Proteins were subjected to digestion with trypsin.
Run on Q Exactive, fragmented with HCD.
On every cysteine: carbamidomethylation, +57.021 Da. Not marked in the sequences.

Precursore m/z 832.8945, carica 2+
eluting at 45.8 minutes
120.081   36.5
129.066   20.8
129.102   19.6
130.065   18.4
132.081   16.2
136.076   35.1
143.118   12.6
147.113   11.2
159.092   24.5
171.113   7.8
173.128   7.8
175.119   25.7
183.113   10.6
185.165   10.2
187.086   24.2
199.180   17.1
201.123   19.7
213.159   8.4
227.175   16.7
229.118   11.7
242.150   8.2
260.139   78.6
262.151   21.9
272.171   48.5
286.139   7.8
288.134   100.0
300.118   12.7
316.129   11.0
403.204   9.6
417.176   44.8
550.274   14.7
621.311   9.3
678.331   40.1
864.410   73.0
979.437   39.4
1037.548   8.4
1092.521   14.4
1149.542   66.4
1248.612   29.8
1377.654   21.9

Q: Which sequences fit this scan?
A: {"TWEVGLDWGAFNNR": "very high"}

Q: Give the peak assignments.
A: 175.119 [y1]; 403.204 [y3]; 550.274 [y4]; 621.311 [y5]; 678.331 [y6]; 864.410 [y7]; 979.437 [y8]; 1092.521 [y9]; 1149.542 [y10]; 1248.612 [y11]; 1377.654 [y12]; 288.134 [b2]; 417.176 [b3]; 260.139 [a2]; 129.066 [int GA]; 143.118 [int GL-28]; 171.113 [int GL]; 201.123 [int EV-28]; 229.118 [int EV]; 286.139 [int EVG]; 316.129 [int WE]; 120.081 [immonium F]; 159.092 [immonium W]

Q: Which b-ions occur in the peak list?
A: b2 and b3.